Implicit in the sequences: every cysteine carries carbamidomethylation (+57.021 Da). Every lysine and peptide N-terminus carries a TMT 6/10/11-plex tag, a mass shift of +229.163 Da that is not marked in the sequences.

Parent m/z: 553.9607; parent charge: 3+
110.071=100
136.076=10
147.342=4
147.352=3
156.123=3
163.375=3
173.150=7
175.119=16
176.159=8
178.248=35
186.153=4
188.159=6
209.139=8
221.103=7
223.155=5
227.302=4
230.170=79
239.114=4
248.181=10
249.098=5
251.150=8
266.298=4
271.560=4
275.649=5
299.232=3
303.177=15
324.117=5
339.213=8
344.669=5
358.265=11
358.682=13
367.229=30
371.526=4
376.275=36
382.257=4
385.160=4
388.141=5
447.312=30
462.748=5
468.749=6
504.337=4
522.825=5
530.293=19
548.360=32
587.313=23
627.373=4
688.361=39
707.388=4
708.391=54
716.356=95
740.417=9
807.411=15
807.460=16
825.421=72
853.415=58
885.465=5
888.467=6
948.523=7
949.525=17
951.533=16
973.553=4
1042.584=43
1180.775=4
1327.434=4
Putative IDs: {"HYGEHVCTAK": "99%"}
Mods: only the fixed ones; Error: -0.1 ppm; Bond coverage: 9 of 9; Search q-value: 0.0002; From protein: Myb-binding protein 1A (MYBBP1A, Q9BQG0); Organism: Homo sapiens; Observed mass: 1658.860 Da; Order not fixed by the main ion series: none
Fragment matches: imm H 110.071; imm Y 136.076; tag ion 230.170; y1-H2O 358.265; b4 2+ 358.682; b1 367.229; y1 376.275; y2 447.312; b2 530.293; y3 548.360; b3 587.313; a4 688.361; y4 708.391; b4 716.356; y5 807.460; a5 825.421; b5 853.415

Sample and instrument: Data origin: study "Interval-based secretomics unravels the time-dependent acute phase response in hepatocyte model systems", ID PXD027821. Sample: Homo sapiens. Sample conditions: material: secretome (cell culture supernatant). The enzyme used for digestion was trypsin. MS used: Q Exactive.